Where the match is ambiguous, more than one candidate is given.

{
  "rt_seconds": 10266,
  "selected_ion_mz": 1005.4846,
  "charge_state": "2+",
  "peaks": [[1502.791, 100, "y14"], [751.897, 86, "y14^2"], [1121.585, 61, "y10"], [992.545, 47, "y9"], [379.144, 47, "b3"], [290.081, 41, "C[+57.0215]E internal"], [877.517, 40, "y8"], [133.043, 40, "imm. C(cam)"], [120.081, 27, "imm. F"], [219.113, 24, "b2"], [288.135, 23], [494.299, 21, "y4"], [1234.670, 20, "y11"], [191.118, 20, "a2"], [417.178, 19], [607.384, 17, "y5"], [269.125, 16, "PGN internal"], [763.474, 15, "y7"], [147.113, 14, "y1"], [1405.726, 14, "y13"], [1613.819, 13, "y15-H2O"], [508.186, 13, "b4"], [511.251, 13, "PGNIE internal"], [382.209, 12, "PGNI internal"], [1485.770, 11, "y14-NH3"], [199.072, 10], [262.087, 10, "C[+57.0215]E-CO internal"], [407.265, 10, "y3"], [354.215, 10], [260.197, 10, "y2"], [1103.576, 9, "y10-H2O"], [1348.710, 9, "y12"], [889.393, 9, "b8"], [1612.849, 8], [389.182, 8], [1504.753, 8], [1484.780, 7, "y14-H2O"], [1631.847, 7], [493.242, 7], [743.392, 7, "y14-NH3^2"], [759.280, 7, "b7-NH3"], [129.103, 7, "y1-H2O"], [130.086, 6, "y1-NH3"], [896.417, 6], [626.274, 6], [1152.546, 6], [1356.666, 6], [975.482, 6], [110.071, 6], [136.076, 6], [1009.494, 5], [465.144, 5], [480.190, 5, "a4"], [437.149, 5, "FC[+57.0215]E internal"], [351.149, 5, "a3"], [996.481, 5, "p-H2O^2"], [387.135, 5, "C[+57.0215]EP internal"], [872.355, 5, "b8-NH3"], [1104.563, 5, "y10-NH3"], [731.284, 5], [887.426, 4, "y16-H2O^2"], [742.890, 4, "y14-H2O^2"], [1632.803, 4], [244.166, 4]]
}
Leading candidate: AFC[+57.0215]EPGNIEN[+0.9840]NGVLSFIK
Confidence: 0.75
Runners-up: AFC[+57.0215]EPGNIENN[+0.9840]GVLSFIK (prob. 0.25)
Neutral mass: 2008.955 Da

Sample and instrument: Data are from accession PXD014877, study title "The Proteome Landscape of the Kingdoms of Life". Protein digestion was performed with trypsin. Instrument: Q Exactive, HCD.